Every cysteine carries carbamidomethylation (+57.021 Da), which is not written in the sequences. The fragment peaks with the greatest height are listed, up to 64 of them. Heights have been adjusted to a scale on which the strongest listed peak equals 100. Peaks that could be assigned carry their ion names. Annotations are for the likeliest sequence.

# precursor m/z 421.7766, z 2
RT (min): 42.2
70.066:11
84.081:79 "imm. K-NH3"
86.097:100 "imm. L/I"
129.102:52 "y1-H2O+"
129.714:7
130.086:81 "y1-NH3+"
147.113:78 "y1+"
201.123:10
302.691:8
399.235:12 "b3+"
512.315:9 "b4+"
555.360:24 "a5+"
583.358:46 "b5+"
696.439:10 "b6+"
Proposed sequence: RIELALK
Match probability: 0.99
Competing matches: -
Modified residues: none
Chemical formula: C38H71N11O10
Error: +0.1 ppm
Intensity explained: 93%
Bonds covered: 4 of 6
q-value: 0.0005

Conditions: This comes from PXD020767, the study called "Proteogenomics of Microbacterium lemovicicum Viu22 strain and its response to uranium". The analysed material came from Microbacterium sp. LEw-1055. Conditions of this sample: strain: Viu22. Cleaved with trypsin. The instrument was Q Exactive HF.